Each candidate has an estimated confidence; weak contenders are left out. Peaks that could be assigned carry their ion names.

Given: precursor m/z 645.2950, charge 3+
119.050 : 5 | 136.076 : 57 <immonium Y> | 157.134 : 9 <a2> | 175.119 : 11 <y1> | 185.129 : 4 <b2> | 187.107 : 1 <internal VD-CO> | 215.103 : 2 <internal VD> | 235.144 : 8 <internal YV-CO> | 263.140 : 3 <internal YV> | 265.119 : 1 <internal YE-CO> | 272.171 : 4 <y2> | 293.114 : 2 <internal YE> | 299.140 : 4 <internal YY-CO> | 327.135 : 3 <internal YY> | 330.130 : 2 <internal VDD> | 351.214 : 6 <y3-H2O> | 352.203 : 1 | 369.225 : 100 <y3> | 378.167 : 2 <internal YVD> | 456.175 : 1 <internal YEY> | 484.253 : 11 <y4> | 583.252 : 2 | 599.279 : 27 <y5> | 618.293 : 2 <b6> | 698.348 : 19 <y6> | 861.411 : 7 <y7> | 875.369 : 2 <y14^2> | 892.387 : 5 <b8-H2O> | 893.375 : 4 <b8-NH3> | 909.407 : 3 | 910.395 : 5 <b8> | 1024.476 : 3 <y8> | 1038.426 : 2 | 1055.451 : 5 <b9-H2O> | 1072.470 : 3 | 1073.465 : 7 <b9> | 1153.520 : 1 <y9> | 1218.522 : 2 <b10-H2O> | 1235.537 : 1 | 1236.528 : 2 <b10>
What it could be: {"ALGNN(+0.98)FYEYYVDDPPR": "50%", "ALGN(+0.98)NFYEYYVDDPPR": "50%"}
Protein: GTP cyclohydrolase 1 feedback regulatory protein (GCHFR, P30047)
Residues: 39-54
Precursor neutral mass: 1932.863 Da

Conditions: Sample organism: Homo sapiens. Protease: trypsin. Fragmentation mode: HCD.